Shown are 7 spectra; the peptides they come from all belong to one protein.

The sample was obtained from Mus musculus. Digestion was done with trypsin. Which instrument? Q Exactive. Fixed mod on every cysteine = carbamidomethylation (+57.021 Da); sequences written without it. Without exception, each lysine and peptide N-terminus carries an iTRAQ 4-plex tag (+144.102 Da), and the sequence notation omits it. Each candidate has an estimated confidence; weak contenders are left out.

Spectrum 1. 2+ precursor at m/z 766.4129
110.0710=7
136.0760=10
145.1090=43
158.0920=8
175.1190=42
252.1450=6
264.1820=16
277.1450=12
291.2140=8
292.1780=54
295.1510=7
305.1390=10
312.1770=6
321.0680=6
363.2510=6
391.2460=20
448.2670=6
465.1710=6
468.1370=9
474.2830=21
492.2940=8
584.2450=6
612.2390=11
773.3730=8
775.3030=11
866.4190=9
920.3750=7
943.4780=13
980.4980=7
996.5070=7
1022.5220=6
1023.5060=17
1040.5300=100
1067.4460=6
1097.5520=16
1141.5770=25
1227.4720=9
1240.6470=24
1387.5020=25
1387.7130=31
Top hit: FVTPGLTQTMHR (99%)
Peaks accounted for: 110.07: immonium H | 145.11: intact tag | 158.09: y1-NH3 | 175.12: y1 | 264.18: a1 | 292.18: b1 | 295.15: y2-NH3 | 312.18: y2 | 363.25: a2 | 391.25: b2 | 474.28: b3-H2O | 492.29: b3 | 773.37: y6 | 943.48: y8 | 1022.52: y9-H2O | 1023.51: y9-NH3 | 1040.53: y9 | 1141.58: y10 | 1240.65: y11

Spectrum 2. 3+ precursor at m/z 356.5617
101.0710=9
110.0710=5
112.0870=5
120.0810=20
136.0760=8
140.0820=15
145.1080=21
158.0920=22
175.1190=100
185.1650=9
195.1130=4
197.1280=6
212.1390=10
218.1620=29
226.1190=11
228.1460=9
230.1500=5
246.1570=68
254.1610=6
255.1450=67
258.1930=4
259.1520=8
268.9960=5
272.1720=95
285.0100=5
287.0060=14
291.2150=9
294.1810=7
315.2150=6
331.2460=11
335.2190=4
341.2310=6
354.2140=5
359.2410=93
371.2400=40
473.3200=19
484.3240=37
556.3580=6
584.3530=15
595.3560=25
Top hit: TLPQIVPR (99%)
Peaks accounted for: 101.07: immonium Q | 112.09: immonium R-NH3 | 145.11: intact tag | 158.09: y1-NH3 | 175.12: y1 | 197.13: internal-VP | 218.16: a1 | 226.12: internal-PQ | 246.16: b1 | 254.16: y2-H2O | 255.15: y2-NH3 | 272.17: y2 | 331.25: a2 | 341.23: b2-H2O | 354.21: y3-NH3 | 359.24: b2 | 371.24: y3 | 484.32: y4 | 556.36: a4 | 584.35: b4 | 595.36: y5-NH3

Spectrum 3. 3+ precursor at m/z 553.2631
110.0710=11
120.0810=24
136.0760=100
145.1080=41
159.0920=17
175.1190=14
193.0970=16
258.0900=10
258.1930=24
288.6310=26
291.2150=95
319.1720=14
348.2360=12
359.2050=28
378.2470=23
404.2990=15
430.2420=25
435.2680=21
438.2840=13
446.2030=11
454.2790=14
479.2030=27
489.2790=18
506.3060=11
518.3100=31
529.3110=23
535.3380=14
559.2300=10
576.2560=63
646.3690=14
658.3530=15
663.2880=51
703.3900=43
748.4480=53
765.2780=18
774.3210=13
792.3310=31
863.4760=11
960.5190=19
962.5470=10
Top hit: LPYQGYESPCSGR (99%)
Peaks accounted for: 136.08: immonium Y | 145.11: intact tag | 175.12: y1 | 258.09: internal-PC | 258.19: b1 | 288.63: y5++ | 319.17: y3 | 446.20: internal-PYQG | 479.20: y4 | 518.31: b3 | 559.23: y5-NH3 | 576.26: y5 | 646.37: b4 | 663.29: y6 | 703.39: b5 | 774.32: y7-H2O | 792.33: y7

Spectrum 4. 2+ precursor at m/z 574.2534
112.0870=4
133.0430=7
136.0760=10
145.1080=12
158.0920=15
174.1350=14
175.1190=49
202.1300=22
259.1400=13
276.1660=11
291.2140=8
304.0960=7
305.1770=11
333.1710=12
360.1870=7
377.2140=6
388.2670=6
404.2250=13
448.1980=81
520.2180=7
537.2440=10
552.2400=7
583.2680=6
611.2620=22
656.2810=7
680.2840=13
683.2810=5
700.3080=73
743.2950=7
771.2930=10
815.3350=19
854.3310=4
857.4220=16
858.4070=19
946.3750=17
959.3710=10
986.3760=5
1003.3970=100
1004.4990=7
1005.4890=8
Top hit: GMDYCTTR (99%)
Peaks accounted for: 112.09: immonium R-NH3 | 133.04: immonium C(cam) | 136.08: immonium Y | 145.11: intact tag | 158.09: y1-NH3 | 174.14: a1 | 175.12: y1 | 202.13: b1 | 259.14: y2-NH3 | 276.17: y2 | 305.18: a2 | 333.17: b2 | 360.19: y3-NH3 | 377.21: y3 | 448.20: b3 | 520.22: y4-NH3 | 537.24: y4 | 583.27: a4 | 611.26: b4 | 683.28: y5-NH3 | 700.31: y5 | 743.30: a5 | 771.29: b5 | 815.34: y6 | 854.33: b6-H2O | 946.38: y7

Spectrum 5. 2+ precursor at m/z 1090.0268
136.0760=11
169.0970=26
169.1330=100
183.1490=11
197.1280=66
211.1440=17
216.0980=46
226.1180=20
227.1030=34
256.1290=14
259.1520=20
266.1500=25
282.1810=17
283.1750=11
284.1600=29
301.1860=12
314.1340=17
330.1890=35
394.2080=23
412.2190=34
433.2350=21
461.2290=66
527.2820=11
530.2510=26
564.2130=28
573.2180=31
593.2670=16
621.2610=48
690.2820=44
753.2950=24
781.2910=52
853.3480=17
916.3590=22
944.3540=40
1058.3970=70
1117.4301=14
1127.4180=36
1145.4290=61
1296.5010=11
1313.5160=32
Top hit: NAMCCYNSPAIILPVSQP (99%)
Peaks accounted for: 136.08: immonium Y | 169.10: internal-PA | 169.13: internal-PV-CO | 183.15: internal-LP-CO | 197.13: internal-PV | 211.14: internal-LP | 216.10: internal-SQ | 226.12: y2-H2O | 227.10: y2-NH3 | 256.13: internal-SPA | 259.15: b1 | 266.15: internal-PVS-H2O | 282.18: internal-PAI | 284.16: internal-PVS | 314.13: y3-NH3 | 330.19: b2 | 412.22: y4-H2O | 433.24: a3 | 461.23: b3 | 527.28: y5 | 593.27: a4 | 621.26: b4 | 753.30: a5 | 781.29: b5 | 916.36: a6 | 944.35: b6 | 1058.40: b7 | 1117.43: a8 | 1127.42: b8-H2O | 1145.43: b8 | 1296.50: b10-NH3 | 1313.52: b10

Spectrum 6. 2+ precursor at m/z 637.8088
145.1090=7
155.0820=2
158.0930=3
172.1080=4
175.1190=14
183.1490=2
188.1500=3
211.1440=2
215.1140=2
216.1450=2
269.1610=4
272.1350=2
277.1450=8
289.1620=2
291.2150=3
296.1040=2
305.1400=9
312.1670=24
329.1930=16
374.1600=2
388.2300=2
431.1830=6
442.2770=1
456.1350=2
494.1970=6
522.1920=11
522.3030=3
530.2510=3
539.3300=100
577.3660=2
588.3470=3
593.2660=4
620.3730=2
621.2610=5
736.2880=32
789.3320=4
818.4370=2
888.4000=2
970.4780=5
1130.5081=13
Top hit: CGCVDPLPGR (99%)
Peaks accounted for: 145.11: intact tag | 155.08: internal-PG | 158.09: y1-NH3 | 175.12: y1 | 183.15: internal-PL-CO | 211.14: internal-PL | 215.11: y2-NH3 | 277.15: a1 | 305.14: b1 | 312.17: y3-NH3 | 329.19: y3 | 442.28: y4 | 494.20: a3 | 522.19: b3 | 522.30: y5-NH3 | 539.33: y5 | 593.27: a4 | 621.26: b4 | 736.29: b5 | 970.48: y9

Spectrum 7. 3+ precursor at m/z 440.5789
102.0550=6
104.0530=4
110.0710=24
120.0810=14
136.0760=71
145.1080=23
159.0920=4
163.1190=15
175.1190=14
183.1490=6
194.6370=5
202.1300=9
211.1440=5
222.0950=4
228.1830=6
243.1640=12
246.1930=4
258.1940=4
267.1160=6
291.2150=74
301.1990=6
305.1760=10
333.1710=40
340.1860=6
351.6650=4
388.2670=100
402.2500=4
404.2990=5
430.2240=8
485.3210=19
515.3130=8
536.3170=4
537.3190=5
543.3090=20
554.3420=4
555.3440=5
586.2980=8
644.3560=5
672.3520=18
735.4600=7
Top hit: GMPLEYPPK (99%)
Peaks accounted for: 102.06: immonium E | 104.05: immonium M | 136.08: immonium Y | 145.11: intact tag | 183.15: internal-PL-CO | 194.64: y2++ | 202.13: b1 | 211.14: internal-PL | 243.16: y3++ | 291.22: y1 | 305.18: a2 | 333.17: b2 | 340.19: internal-PLE | 388.27: y2 | 430.22: b3 | 485.32: y3 | 515.31: a4 | 543.31: b4 | 644.36: a5 | 672.35: b5

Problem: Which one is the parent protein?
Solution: Sperm microtubule inner protein 6 (SPMIP6, Q2MH31).

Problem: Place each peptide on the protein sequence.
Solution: FVTPGLTQTMHR (42-53), GMPLEYPPK (140-148), TLPQIVPR (172-179), CGCVDPLPGR (180-189), LPYQGYESPCSGR (190-202), GMDYCTTR (208-215), NAMCCYNSPAIILPVSQP (243-260).

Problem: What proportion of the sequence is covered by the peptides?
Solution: Together they cover 78 out of 260 residues (30%).